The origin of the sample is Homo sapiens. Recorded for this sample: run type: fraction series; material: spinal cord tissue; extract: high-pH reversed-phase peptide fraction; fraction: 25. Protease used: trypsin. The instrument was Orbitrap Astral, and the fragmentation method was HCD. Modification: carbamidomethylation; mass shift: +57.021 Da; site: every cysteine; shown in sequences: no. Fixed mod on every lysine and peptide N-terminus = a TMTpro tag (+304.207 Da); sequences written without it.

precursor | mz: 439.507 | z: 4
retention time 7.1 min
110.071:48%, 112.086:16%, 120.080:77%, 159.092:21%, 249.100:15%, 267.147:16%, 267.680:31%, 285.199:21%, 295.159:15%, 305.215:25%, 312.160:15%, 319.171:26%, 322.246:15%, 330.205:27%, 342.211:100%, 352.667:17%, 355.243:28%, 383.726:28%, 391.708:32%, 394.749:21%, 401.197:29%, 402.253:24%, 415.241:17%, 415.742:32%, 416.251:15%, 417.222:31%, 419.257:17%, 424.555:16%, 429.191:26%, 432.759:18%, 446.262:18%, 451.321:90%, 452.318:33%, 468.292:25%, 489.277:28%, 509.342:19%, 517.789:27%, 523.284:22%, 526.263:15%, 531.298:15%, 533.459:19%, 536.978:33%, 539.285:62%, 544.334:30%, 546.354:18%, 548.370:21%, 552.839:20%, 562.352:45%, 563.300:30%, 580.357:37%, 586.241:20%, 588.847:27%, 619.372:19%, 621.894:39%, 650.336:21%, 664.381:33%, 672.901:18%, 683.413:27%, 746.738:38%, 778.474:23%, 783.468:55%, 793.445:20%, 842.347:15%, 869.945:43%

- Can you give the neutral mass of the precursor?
  It comes to 1753.999 Da, via (m/z − 1.00728) × 4.

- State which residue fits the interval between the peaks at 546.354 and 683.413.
  Measured gap 137.059 versus residue mass 137.059: a match to histidine (H).

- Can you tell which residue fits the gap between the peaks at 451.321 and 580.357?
  The difference is 129.036, which corresponds to glutamate (E), residue mass 129.043.

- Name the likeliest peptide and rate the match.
  LQHFFTPEK
Match confidence: very strong

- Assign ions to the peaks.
  - imm. H, 110.071
- imm. F, 120.080
- cleaved tag, 305.215
- y3-H2O++, 330.205
- b3++, 342.211
- b4++, 415.742
- y1, 451.321
- b5++, 489.277
- b6-NH3++, 531.298
- b2, 546.354
- y2-H2O, 562.352
- y2, 580.357
- b3, 683.413
- y4, 778.474

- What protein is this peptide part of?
  Rho guanine nucleotide exchange factor 10 (ARHGEF10, O15013), residues 1014 to 1022.

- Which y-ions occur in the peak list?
  y1, y2 and y4.

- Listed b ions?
  b2, b3, b4 and b5.